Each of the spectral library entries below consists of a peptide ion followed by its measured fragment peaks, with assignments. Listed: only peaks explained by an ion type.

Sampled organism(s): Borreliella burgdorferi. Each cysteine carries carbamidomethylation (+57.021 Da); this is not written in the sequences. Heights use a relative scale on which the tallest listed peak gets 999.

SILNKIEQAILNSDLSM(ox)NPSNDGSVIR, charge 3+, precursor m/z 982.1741
173.128 152 a2
175.119 135 y1
201.123 127 b2
202.082 50 internal NS
228.134 66 internal LN
243.145 45 internal NK
288.203 77 y2
317.109 47 internal NSD
349.118 48 internal SM(ox)N
387.272 49 y3
430.194 58 internal LNSD
472.745 76 y9++
531.326 345 y5
646.353 97 y6
669.431 140 b6
760.397 101 y7
798.469 126 b7
847.429 156 y8
926.534 58 b8
927.460 66 y9-NH3
944.482 999 y9
980.546 52 b9-NH3
997.569 242 b9
1041.500 55 y10-NH3
1058.524 374 y10
1093.630 50 b10-NH3
1110.654 204 b10
1141.561 114 y11-CH4SO
1205.561 106 y11
1223.737 68 b11
1228.594 227 y12-CH4SO
1292.592 205 y12
1341.680 62 y13-CH4SO
1405.676 50 y13
1456.705 51 y14-CH4SO
1607.734 45 y15
1657.778 57 y16-CH4SO
Posterior probability: 99%